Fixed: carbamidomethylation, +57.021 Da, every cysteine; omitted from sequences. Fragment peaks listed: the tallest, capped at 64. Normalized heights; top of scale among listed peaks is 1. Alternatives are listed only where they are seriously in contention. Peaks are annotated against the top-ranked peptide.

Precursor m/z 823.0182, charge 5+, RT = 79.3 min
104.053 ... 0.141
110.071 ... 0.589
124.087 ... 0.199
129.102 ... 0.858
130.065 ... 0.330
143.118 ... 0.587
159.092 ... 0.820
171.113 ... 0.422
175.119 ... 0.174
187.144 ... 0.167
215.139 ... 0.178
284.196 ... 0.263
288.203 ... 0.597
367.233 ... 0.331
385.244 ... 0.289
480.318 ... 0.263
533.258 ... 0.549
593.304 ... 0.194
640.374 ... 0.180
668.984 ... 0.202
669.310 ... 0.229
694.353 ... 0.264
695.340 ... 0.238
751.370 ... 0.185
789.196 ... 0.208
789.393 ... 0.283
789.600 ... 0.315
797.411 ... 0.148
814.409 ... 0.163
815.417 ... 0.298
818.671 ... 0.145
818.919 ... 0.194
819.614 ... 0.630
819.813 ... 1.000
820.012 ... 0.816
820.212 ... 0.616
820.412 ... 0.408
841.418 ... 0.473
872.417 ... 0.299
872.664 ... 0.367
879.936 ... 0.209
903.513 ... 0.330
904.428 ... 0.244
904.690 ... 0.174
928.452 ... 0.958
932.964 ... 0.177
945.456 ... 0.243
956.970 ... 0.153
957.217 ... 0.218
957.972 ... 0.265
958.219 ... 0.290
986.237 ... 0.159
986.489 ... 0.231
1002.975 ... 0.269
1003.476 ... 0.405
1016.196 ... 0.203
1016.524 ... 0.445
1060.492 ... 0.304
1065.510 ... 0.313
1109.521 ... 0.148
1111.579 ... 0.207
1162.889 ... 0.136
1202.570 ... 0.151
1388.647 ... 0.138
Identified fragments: y1 = 175.119 | y2 = 288.203 | y5 = 694.353 | y6 = 841.418 | y7 = 928.452 | y8 = 1065.510 | y8^2 = 533.258 | y9 = 1202.570 | y10 = 1388.647 | y11^2 = 751.370 | y12^2 = 815.417 | y13^2 = 879.936 | y14^2 = 945.456 | y15^2 = 1002.975 | y15^3 = 668.984 | y16^2 = 1060.492 | b2 = 171.113 | b3 = 284.196 | b4 = 385.244 | b16^2 = 903.513 | b19^2 = 1111.579 | b25^3 = 1016.196 | b4-H2O = 367.233 | b5-H2O = 480.318 | a2 = 143.118 | parent-NH3^5 = 819.614 | internal LT-CO = 187.144 | internal LT = 215.139 | Imm-M = 104.053 | Imm-H = 110.071 | Imm-W = 159.092 | parent-NH3^5+i = 819.813 | parent-NH3^5+2i = 820.012 | parent-NH3^5+3i = 820.212 | y15^2+i = 1003.476 | b25^3+i = 1016.524
Call: GILTLK(+42.01)YPIEHGIITNWDDMEKIWHHSFYNELR
ID confidence: 98%
Mods: acetylation on K6
Molecular formula: C191H280N48O52S
Theoretical neutral mass: 4110.0462 Da
Precursor mass error: +2.0 ppm
Cleavages seen: 18 of 32
Precursor neutral mass: 4110.055 Da

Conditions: Taxon: Homo sapiens. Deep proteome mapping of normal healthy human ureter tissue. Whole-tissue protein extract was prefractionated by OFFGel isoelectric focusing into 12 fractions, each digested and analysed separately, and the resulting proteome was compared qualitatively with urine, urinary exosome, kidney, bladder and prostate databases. Tissue homogenised in OFFGel buffer (urea, thiourea, DTT); 2 mg protein OFFGel fractionated (pH 3-10, 12 fractions); acetone precipitation, reduction, alkylation, trypsin digestion, stage-tip cleanup; 120 min acetonitrile gradient on Q Exactive, DDA. Digestion of the proteins employed trypsin. Ions fragmented via HCD.